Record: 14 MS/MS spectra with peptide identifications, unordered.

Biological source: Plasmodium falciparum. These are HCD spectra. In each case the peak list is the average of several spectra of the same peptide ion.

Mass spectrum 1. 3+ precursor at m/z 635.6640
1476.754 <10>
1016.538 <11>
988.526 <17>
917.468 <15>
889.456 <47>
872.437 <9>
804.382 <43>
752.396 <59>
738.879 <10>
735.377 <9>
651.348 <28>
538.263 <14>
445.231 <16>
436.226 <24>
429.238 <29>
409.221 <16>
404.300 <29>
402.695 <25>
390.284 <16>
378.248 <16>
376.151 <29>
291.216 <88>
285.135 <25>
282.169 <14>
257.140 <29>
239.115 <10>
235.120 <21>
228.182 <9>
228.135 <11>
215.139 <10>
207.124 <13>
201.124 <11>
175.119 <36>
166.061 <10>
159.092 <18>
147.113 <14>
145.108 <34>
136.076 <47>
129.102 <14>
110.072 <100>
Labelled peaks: 175.119 y1 +R | 409.221 y3 +YA | 538.263 y4 +E | 651.348 y5 +I | 752.396 y6 +T | 889.456 y7 +H | 445.231 y7++ | 988.526 y8 +V | 1476.754 y12 | 738.879 y12++ | 282.169 b1 +[+144.1021]-H | 429.238 b2 +F | 804.382 b5 +PYD | 402.695 b5++ | 917.468 b6 +I | 1016.538 b7 +V | 735.377 y6-NH3 | 872.437 y7-NH3 | 436.226 y7-H2O++ | 215.139 int TI | 239.115 int HT | 376.151 int PYD | 110.072 imm(H) | 136.076 imm(Y) | 145.108 intact tag
Peptide call: [+144.1021]-HFPYDIVHTIEYAR - very strong, 99%

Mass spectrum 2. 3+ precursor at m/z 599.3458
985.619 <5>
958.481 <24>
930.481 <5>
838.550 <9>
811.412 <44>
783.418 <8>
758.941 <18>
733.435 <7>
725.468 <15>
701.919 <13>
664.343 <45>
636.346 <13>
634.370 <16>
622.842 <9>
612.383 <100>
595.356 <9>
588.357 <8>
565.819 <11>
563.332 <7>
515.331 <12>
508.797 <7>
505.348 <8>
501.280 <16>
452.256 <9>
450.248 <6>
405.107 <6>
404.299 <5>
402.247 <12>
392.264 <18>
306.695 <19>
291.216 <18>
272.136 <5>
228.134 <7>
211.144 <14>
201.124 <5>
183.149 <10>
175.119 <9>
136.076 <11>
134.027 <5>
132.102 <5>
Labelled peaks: 175.119 y1 +R | 402.247 y3 +IN | 515.331 y4 +L | 612.383 y5 +P | 306.695 y5++ | 725.468 y6 +L | 838.550 y7 +L | 985.619 y8 +F | 501.280 b3 +[+144.1021]-IEN | 664.343 b4 +Y | 811.412 b5 +F | 958.481 b6 +F | 272.136 y2-NH3 | 595.356 y5-NH3 | 636.346 a4 | 783.418 a5 | 930.481 a6 | 183.149 int LP-CO | 211.144 int LP | 228.134 int IN | 136.076 imm(Y)
Peptide call: [+144.1021]-IENYFFLLPLINR - very strong, 99%

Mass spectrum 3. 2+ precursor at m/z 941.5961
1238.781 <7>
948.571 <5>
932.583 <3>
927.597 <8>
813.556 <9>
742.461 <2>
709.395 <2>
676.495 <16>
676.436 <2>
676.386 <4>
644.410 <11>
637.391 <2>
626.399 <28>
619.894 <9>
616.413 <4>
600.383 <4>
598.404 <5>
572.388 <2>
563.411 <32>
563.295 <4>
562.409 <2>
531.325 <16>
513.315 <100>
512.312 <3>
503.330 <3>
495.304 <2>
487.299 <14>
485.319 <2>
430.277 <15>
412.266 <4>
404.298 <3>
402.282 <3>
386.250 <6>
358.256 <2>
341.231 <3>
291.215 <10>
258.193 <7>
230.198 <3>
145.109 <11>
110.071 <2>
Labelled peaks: 291.215 y1 +K[+144.1021] | 563.411 y2 +K[+144.1021] | 676.495 y3 +L | 813.556 y4 +H | 927.597 y5 +N | 1238.781 y8 +PTI | 619.894 y8++ | 676.436 y9++ +L | 258.193 b1 +[+144.1021]-I | 430.277 b3 +TA | 531.325 b4 +T | 644.410 b5 +L | 341.231 b2-H2O | 412.266 b3-H2O | 513.315 b4-H2O | 626.399 b5-H2O | 230.198 a1 | 402.282 a3 | 503.330 a4 | 616.413 a5 | 932.583 precursor-H2O++ | 563.295 int PTINH | 637.391 int NHLK[+144.1021] | 676.386 int PTINHL | 110.071 imm(H) | 145.109 intact tag
Peptide call: [+144.1021]-ITATLPTINHLK[+144.1021]K[+144.1021] - very strong, 99%

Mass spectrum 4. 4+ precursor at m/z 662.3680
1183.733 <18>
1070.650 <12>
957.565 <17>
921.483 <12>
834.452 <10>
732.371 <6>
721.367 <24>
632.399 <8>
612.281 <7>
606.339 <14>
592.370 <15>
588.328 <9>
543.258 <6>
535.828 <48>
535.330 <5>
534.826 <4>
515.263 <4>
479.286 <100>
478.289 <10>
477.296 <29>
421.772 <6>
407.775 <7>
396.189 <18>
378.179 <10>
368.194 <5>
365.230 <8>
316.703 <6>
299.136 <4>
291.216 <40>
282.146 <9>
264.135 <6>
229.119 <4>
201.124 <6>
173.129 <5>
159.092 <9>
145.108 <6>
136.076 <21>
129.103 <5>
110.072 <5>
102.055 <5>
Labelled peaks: 291.216 y1 +K[+144.1021] | 477.296 y2 +W | 606.339 y3 +E | 721.367 y4 +D | 834.452 y5 +L | 921.483 y6 +S | 732.371 y11++ | 632.399 b3 +[+144.1021]-K[+144.1021]TN | 316.703 b3++ | 365.230 b4++ +P | 421.772 b5++ +L | 957.565 b6 +D | 479.286 b6++ | 1070.650 b7 +L | 535.828 b7++ | 1183.733 b8 +L | 592.370 b8++ | 588.328 y3-H2O | 173.129 int SL-CO | 201.124 int SL | 229.119 int LD | 264.135 int PPS-H2O | 282.146 int PPS | 299.136 int PSN | 396.189 int PPSN | 543.258 int PPSNF | 102.055 imm(E) | 159.092 imm(W) | 145.108 intact tag
Peptide call: [+144.1021]-K[+144.1021]TNPLDLLPPSNFSLDEWK[+144.1021] - very strong, 99%

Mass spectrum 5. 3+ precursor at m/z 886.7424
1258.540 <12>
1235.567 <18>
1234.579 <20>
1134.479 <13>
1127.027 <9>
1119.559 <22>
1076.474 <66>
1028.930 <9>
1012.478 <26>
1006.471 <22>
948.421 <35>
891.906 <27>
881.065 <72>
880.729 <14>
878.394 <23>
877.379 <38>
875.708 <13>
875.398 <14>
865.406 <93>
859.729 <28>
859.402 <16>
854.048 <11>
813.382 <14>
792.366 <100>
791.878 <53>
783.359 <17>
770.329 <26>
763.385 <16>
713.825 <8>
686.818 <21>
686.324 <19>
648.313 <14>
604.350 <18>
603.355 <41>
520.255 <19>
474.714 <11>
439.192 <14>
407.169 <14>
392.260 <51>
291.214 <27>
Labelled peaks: 291.214 y1 +K[+144.1021] | 392.260 y2 +T | 603.355 y4 +PN | 763.385 y5 +C[+57.0215] | 1006.471 y7 +EN | 1119.559 y8 +L | 1234.579 y9 +D | 686.324 y10++ +H | 791.878 y12++ +PN | 407.169 b2 +[+144.1021]-M[+15.9949]D | 520.255 b3 +I | 648.313 b4 +Q | 877.379 b6 +ND | 948.421 b7 +A | 1076.474 b8 +Q | 770.329 b12++ | 783.359 y12-NH3++ | 813.382 b6-CH4SO | 1012.478 b8-CH4SO | 865.406 precursor-CH4SO+++ | 880.729 precursor-H2O+++ | 881.065 precursor-NH3+++ | 604.350 y4 M+1 | 686.818 y10++ M+1 | 878.394 b6 M+1 | 1235.567 y9 M+1
Peptide call: [+144.1021]-M[+15.9949]DIQNDAQPNHDLENC[+57.0215]PNTK[+144.1021] - very strong, 99%

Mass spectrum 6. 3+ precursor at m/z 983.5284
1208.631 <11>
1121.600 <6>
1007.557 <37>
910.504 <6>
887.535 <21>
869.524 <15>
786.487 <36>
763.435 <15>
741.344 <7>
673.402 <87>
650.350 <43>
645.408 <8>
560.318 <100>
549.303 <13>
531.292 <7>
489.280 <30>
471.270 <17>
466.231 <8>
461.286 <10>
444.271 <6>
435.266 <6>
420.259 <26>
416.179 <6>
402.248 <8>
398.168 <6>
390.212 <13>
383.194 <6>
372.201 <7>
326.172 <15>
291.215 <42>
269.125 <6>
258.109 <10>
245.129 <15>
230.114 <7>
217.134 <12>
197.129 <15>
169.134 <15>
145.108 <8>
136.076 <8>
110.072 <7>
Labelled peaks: 291.215 y1 +K[+144.1021] | 420.259 y2 +E | 549.303 y3 +E | 650.350 y4 +T | 763.435 y5 +I | 910.504 y6 +F | 1007.557 y7 +P | 1121.600 y8 +N | 1208.631 y9 +S | 390.212 b3 +[+144.1021]-GTS | 489.280 b4 +V | 560.318 b5 +A | 673.402 b6 +L | 786.487 b7 +I | 887.535 b8 +T | 402.248 y2-H2O | 531.292 y3-H2O | 372.201 b3-H2O | 471.270 b4-H2O | 869.524 b8-H2O | 461.286 a4 | 645.408 a6 | 169.134 int PV-CO | 197.129 int PV | 217.134 int PF-CO | 230.114 int TQ | 245.129 int PF | 258.109 int QE | 326.172 int PVE | 383.194 int PVEG | 416.179 int EGTQ | 145.108 intact tag
Peptide call: [+144.1021]-GTSVALITPVEGTQEISNPFITEEK[+144.1021] - very strong, 99%

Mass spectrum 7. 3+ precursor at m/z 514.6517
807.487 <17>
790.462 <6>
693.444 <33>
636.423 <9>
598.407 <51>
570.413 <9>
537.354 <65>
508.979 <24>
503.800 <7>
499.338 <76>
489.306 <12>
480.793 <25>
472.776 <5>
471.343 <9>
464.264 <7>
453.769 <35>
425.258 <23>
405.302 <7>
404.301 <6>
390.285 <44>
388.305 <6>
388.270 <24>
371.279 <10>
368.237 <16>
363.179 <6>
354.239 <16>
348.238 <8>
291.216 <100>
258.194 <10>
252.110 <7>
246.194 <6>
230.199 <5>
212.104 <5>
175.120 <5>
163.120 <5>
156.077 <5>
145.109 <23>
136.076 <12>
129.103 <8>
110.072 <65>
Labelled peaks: 291.216 y1 +K[+144.1021] | 390.285 y2 +V | 537.354 y3 +F | 636.423 y4 +V | 693.444 y5 +G | 807.487 y6 +N | 472.776 y7++ +H | 258.194 b1 +[+144.1021]-L | 371.279 b2 +L | 499.338 b3 +Q | 598.407 b4 +V | 368.237 b5++ +H | 425.258 b6++ +N | 453.769 b7++ +G | 790.462 y6-NH3 | 464.264 y7-NH3++ | 230.199 a1 | 471.343 a3 | 570.413 a4 | 508.979 precursor-NH3+++ | 252.110 int HN | 110.072 imm(H) | 145.109 intact tag
Peptide call: [+144.1021]-LLQVHNGVFVK[+144.1021] - very strong, 99%

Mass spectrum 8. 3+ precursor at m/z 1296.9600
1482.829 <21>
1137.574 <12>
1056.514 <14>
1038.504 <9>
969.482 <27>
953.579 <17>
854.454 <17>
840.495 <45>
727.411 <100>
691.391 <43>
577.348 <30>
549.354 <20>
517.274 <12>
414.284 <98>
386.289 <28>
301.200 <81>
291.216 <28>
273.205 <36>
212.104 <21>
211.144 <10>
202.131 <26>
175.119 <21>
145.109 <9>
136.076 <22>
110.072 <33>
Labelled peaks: 175.119 y1 +R | 517.274 y4 +LDN | 727.411 y6 +PI | 840.495 y7 +L | 953.579 y8 +I | 1482.829 y14 | 202.131 b1 +[+144.1021]-G | 301.200 b2 +V | 414.284 b3 +L | 577.348 b4 +Y | 691.391 b5 +N | 854.454 b6 +Y | 969.482 b7 +D | 1056.514 b8 +S | 1038.504 b8-H2O | 1137.574 b9-H2O | 273.205 a2 | 386.289 a3 | 549.354 a4 | 211.144 int LP | 110.072 imm(H) | 136.076 imm(Y) | 145.109 intact tag
Peptide call: [+144.1021]-GVLYNYDSVGSYC[+57.0215]EATHSC[+57.0215]VGSGSQLILPILDNR - strong, 90%

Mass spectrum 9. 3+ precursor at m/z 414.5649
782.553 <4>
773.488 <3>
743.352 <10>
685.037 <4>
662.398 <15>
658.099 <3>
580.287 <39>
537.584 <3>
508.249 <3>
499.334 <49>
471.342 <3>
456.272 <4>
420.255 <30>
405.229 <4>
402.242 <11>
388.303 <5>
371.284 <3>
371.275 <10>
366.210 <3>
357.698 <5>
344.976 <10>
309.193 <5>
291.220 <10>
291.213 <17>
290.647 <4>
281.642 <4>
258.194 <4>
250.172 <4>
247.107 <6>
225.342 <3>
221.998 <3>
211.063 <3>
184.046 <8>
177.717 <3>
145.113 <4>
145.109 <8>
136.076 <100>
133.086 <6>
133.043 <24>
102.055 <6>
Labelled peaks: 291.213 y1 +K[+144.1021] | 420.255 y2 +E | 580.287 y3 +C[+57.0215] | 290.647 y3++ | 743.352 y4 +Y | 258.194 b1 +[+144.1021]-I | 371.275 b2 +I | 499.334 b3 +Q | 662.398 b4 +Y | 402.242 y2-H2O | 281.642 y3-H2O++ | 471.342 a3 | 102.055 imm(E) | 133.043 imm(C(cam)) | 136.076 imm(Y) | 145.109 intact tag
Peptide call: [+144.1021]-IIQYC[+57.0215]EK[+144.1021] - very strong, 99%

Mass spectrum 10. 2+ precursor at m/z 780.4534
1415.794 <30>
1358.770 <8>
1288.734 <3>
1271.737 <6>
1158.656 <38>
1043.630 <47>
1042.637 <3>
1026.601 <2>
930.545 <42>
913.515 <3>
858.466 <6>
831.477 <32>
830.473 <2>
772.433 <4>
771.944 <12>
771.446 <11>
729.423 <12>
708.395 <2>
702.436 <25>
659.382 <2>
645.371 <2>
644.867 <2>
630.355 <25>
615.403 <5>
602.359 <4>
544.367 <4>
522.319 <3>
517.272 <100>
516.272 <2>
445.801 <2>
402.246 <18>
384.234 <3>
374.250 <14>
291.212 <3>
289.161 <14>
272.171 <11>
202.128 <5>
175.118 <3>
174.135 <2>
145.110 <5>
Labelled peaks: 175.118 y1 +R | 272.171 y2 +P | 544.367 y3 +K[+144.1021] | 615.403 y4 +A | 702.436 y5 +S | 831.477 y6 +E | 930.545 y7 +V | 1043.630 y8 +I | 522.319 y8++ | 1158.656 y9 +D | 1271.737 y10 +I | 1358.770 y11 +S | 202.128 b1 +[+144.1021]-G | 289.161 b2 +S | 402.246 b3 +I | 517.272 b4 +D | 630.355 b5 +I | 729.423 b6 +V | 858.466 b7 +E | 1288.734 b10 +SAK[+144.1021] | 644.867 b10++ | 913.515 y7-NH3 | 1026.601 y8-NH3 | 384.234 b3-H2O | 174.135 a1 | 374.250 a3 | 602.359 a5 | 830.473 a7 | 771.446 precursor-H2O++ | 771.944 precursor-NH3++ | 145.110 intact tag | 645.371 b10++ M+1 | 772.433 precursor-NH3++ M+1
Peptide call: [+144.1021]-GSIDIVESAK[+144.1021]PR - very strong, 99%

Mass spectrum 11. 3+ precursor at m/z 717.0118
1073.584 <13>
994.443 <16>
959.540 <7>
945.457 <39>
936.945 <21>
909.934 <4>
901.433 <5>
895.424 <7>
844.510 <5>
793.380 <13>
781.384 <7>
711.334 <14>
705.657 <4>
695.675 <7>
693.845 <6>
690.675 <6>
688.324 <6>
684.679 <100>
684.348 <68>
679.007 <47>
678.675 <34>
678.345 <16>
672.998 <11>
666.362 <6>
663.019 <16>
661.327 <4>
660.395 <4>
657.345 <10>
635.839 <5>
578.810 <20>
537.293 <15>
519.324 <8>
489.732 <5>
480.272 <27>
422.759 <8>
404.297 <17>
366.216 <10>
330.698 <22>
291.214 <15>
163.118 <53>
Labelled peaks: 291.214 y1 +K[+144.1021] | 404.297 y2 +L | 519.324 y3 +D | 666.362 y4 +M[+15.9949] | 781.384 y5 +D | 895.424 y6 +N | 660.395 b3 +[+144.1021]-K[+144.1021]QD | 330.698 b3++ | 366.216 b4++ +A | 844.510 b5 +L | 422.759 b5++ | 959.540 b6 +D | 480.272 b6++ | 1073.584 b7 +N | 537.293 b7++ | 489.732 y7-H3PO4++ | 578.810 b8-H3PO4++ | 635.839 b9-H3PO4++ | 684.348 precursor-H3PO4+++ | 695.675 precursor-CH4SO+++ | 711.334 precursor-NH3+++ | 684.679 precursor-H3PO4+++ M+1
Peptide call: [+144.1021]-K[+144.1021]QDALDNT[+79.9663]NDM[+15.9949]DLK[+144.1021] - very strong, 99%

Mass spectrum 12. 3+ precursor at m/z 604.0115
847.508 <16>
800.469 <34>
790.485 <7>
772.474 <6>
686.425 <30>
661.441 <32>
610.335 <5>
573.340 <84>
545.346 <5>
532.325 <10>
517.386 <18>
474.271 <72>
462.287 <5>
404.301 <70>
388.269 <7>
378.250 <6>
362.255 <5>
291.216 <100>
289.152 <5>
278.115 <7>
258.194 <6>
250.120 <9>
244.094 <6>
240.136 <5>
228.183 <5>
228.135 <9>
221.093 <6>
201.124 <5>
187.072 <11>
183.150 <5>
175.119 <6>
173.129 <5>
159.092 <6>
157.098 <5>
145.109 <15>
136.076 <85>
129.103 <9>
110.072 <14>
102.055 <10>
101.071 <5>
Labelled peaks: 291.216 y1 +K[+144.1021] | 404.301 y2 +L | 517.386 y3 +L | 661.441 y5 +GS | 790.485 y6 +E | 847.508 y7 +G | 258.194 b1 +[+144.1021]-L | 474.271 b3 +TD | 573.340 b4 +V | 686.425 b5 +I | 800.469 b6 +N | 772.474 y6-H2O | 545.346 a4 | 173.129 int SL-CO | 187.072 int GE | 201.124 int SL | 221.093 int YG | 228.135 int IN | 244.094 int GEG | 250.120 int NY-CO | 278.115 int NY | 102.055 imm(E) | 136.076 imm(Y) | 145.109 intact tag
Peptide call: [+144.1021]-LTDVINYGEGSLLK[+144.1021] - very strong, 99%

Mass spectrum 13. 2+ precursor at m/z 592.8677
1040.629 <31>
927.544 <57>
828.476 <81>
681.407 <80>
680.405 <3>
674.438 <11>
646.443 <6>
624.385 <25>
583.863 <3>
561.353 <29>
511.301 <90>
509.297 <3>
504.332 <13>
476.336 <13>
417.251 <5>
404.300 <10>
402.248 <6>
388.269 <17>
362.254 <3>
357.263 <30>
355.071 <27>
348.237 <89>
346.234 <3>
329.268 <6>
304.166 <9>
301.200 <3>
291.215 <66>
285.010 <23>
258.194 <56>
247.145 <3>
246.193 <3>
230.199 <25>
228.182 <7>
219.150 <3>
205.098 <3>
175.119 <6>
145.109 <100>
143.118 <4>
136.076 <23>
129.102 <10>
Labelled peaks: 291.215 y1 +K[+144.1021] | 348.237 y2 +G | 511.301 y3 +Y | 624.385 y4 +L | 681.407 y5 +G | 828.476 y6 +F | 927.544 y7 +V | 258.194 b1 +[+144.1021]-I | 357.263 b2 +V | 504.332 b3 +F | 561.353 b4 +G | 674.438 b5 +L | 230.199 a1 | 329.268 a2 | 476.336 a3 | 646.443 a5 | 583.863 precursor-H2O++ | 205.098 int FG | 219.150 int VF-CO | 247.145 int VF | 304.166 int VFG | 417.251 int VFGL | 136.076 imm(Y) | 145.109 intact tag
Peptide call: [+144.1021]-IVFGLYGK[+144.1021] - very strong, 99%

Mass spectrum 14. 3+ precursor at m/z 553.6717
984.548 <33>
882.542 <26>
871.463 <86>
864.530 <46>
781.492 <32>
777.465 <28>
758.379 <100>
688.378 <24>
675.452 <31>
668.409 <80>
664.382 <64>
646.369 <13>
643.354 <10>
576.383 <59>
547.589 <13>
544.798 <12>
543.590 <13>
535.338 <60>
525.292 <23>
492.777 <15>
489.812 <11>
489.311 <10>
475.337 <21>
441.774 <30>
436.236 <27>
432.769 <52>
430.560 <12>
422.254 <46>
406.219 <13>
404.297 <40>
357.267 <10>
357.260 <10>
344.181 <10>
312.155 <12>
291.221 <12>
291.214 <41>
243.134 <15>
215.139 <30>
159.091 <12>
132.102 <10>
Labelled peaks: 291.214 y1 +K[+144.1021] | 422.254 y2 +M | 535.338 y3 +L | 664.382 y4 +E | 777.465 y5 +L | 357.260 b2 +[+144.1021]-IV | 668.409 b5 +PVD | 781.492 b6 +I | 882.542 b7 +T | 646.369 y4-H2O | 864.530 b7-H2O | 312.155 int PVD | 344.181 int TLE
Peptide call: [+144.1021]-IVPVDITLELMK[+144.1021] - very strong, 99%